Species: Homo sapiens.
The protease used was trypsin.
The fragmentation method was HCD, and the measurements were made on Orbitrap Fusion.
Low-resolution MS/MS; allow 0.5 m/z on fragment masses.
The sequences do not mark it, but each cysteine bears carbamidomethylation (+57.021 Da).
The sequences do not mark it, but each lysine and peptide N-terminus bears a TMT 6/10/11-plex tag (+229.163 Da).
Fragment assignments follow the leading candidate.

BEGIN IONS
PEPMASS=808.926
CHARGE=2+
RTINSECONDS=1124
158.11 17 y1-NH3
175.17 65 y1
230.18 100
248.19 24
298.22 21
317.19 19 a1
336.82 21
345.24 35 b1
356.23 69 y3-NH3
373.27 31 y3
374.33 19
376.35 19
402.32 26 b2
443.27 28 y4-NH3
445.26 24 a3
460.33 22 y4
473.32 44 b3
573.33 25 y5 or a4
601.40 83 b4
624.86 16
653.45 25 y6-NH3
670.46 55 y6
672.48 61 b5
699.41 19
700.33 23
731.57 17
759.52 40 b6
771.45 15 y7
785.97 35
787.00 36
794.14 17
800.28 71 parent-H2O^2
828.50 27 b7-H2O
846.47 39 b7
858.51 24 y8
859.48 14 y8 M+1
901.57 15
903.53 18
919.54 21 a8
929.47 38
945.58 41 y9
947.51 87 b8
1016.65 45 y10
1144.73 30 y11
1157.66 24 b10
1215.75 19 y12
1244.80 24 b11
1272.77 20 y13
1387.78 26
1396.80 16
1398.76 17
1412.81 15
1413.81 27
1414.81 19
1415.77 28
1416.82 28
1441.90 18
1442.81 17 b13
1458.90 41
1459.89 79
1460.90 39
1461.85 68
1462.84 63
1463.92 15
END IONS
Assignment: S[Formyl]GAQASSTPLSPTR, probability 0.90
Elemental formula: C64[13C]4H114N19[15N]O25
Matched intensity: 56%
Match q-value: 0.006
Source protein: Prelamin-A/C (LMNA, P02545)
Location: 12-25
Species: Homo sapiens
Observed mass: 1615.837 Da
Residues the ladder does not order: P9-L10, P12-T13